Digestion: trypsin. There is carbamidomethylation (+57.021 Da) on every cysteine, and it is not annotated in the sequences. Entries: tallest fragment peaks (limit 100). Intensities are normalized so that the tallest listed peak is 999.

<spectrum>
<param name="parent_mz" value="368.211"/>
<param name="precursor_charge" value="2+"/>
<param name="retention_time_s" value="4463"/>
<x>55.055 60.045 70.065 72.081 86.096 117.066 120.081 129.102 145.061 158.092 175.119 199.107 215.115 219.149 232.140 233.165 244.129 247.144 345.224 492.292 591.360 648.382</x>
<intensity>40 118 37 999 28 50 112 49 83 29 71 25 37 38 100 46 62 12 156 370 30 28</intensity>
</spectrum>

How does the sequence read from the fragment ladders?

Precursor (2+) at m/z 368.211: neutral mass 734.407 Da.

Series: y; read from: C-terminus; start: water plus a proton (19.018):
y1 175.119: +156.101 = R
y2 232.140: +57.021 = G
y3 345.224: +113.084 = L/I
y4 492.292: +147.068 = F
y5 591.360: +99.068 = V
y6 648.382: +57.022 = G
The gap from the last y ion to the whole peptide (MH+) is 87.03, which corresponds to S

b series, reading in from the N-terminus, initial value a proton (1.007):
b2 145.061: +144.054 = maybe G + S; order not shown
b3 244.129: +99.068 = V

The match is the peptide SGVFLGR. Its calculated mass is 734.408 Da. The mass differences alone cannot distinguish L from I.

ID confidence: very high, 99%
Peak annotations:
m/z 60.05: a1
m/z 72.08: V immonium
m/z 86.10: L/I immonium
m/z 117.07: a2
m/z 120.08: F immonium
m/z 145.06: b2
m/z 158.09: y1-NH3
m/z 175.12: y1
m/z 215.12: y2-NH3
m/z 219.15: VF-CO internal
m/z 232.14: y2
m/z 244.13: b3
m/z 247.14: VF internal
m/z 345.22: y3
m/z 492.29: y4
m/z 591.36: y5
m/z 648.38: y6